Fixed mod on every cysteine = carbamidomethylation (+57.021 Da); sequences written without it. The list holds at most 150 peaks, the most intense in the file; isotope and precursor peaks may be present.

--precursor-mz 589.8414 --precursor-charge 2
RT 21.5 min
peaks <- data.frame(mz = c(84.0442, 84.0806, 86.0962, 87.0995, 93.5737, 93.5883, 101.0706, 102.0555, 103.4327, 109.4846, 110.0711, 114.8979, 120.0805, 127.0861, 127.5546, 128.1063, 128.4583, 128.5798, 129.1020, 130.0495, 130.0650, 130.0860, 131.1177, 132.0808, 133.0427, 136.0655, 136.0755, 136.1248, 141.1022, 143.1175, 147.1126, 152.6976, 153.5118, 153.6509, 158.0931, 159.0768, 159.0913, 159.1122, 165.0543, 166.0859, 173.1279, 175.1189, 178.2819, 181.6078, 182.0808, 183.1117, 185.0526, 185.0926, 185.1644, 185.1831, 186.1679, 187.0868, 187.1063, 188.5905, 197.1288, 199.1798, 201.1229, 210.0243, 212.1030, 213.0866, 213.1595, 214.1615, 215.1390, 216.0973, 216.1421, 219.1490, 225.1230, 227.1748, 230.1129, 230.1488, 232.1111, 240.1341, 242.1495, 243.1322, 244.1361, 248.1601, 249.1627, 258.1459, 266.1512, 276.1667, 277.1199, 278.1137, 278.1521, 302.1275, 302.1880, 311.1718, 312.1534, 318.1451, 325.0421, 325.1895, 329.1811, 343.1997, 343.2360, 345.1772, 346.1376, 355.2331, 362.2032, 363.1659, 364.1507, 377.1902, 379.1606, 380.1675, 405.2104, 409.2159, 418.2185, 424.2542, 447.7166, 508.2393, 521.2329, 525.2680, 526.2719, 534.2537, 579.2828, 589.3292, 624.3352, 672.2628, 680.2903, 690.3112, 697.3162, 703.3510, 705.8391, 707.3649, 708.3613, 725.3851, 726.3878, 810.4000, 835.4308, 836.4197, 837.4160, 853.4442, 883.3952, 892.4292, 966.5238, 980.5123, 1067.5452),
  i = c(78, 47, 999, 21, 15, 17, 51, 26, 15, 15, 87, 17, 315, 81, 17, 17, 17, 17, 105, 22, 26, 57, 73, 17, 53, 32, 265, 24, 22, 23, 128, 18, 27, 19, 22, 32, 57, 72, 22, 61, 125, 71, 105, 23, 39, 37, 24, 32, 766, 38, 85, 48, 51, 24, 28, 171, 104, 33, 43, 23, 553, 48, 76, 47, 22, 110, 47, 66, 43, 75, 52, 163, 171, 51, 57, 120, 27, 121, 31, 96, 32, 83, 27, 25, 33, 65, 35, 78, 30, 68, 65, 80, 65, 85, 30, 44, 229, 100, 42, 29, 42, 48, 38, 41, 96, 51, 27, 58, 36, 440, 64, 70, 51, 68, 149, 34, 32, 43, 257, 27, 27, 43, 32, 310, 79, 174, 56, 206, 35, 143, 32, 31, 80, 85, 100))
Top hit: VLIQTVYNTK [secure, 99%]
Modified residues: none; Molecular formula: C54H91N13O16; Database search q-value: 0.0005; Protein: Basement membrane-specific heparan sulfate proteoglycan core protein (HSPG2, P98160); Protein positions: 692-701; Measured neutral mass: 1177.668 Da; Specificity: one end was not made by the enzyme
Ion assignments: Q-NH3 immonium = 84.0442, K-NH3 immonium = 84.0806, L/I immonium = 86.0962, L/I immonium 13C = 87.0995, Q immonium = 101.0706, y1-H2O = 129.1020, y1-NH3 = 130.0860, Y immonium = 136.0755, y1 = 147.1126, internal-TV-CO = 173.1279, internal-TV-H2O = 183.1117, a2 = 185.1644, a2 13C = 186.1679, internal-LI-CO = 199.1798, internal-TV = 201.1229, internal-QT-H2O = 212.1030, b2 = 213.1595, b2 13C = 214.1615, internal-NT = 216.0973, internal-LI = 227.1748, internal-QT = 230.1129, y2-H2O = 230.1488, internal-IQ = 242.1495, y2 = 248.1601, y2 13C = 249.1627, internal-YN = 278.1137, internal-QTV-H2O = 311.1718, internal-IQT-H2O = 325.1895, internal-QTV = 329.1811, internal-IQT = 343.1997, y3-NH3 = 345.1772, internal-LIQ = 355.2331, y3 = 362.2032, internal-YNT = 379.1606, y7-H2O(2+) = 418.2185, y4-NH3 = 508.2393, y4 = 525.2680, y4 13C = 526.2719, y5 = 624.3352, y6-H2O = 707.3649, y6 = 725.3851, y6 13C = 726.3878, y7-H2O = 835.4308, y7-NH3 = 836.4197, y7-NH3 13C = 837.4160, y7 = 853.4442, y8 = 966.5238

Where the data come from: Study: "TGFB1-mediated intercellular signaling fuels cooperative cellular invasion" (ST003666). Sample from Homo sapiens. Sample details: material: conditioned medium; strain: follower subpopulation. Proteolytic enzyme: trypsin. The peptide ions were fragmented by HCD; the mass spectrometer was Thermo Orbitrap Fusion Lumos Tribrid.